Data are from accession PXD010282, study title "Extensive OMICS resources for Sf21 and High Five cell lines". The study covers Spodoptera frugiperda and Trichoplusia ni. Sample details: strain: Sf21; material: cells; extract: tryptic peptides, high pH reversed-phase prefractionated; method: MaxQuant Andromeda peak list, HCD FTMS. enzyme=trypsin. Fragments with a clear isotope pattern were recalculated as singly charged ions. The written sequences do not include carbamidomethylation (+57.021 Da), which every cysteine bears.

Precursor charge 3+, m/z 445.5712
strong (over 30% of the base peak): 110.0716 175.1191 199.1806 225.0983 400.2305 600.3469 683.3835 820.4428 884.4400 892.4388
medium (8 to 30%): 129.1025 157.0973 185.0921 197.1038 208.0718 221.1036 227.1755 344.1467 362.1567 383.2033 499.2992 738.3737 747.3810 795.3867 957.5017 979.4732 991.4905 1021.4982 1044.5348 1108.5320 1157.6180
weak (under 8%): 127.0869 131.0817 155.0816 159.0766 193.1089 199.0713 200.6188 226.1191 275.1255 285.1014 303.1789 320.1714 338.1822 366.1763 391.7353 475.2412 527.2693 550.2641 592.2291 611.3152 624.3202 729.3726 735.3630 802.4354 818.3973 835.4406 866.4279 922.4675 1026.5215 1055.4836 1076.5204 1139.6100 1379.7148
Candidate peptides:
  LISHHM[+15.9949]TVPQR - almost certain
Molecular formula: C57H95N19O16S
Monoisotopic mass: 1333.6925 Da
Mass error: -0.5 ppm
Matched intensity: 77%
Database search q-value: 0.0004
Precursor neutral mass: 1333.692 Da
Fragment annotation: 175.12: y1, 303.18: y2, 400.23: y3, 200.62: y3²⁺, 499.30: y4, 600.35: y5, 747.38: y6, 884.44: y7, 1021.50: y8, 1108.53: y9, 611.32: y10²⁺, 227.18: b2, 735.36: b6, 383.20: y3-NH3, 683.38: y6-CH4SO, 729.37: y6-H2O, 820.44: y7-CH4SO, 866.43: y7-H2O, 957.50: y8-CH4SO, 1044.53: y9-CH4SO, 1157.62: y10-CH4SO, 818.40: b7-H2O, 199.18: a2, 197.10: int SH-CO, 225.10: int SH, 226.12: int PQ, 275.13: int HH, 285.10: int HM[+15.9949], 320.17: int ISH-H2O, 338.18: int ISH, 344.15: int SHH-H2O, 362.16: int SHH, 475.24: int ISHH, 110.07: imm H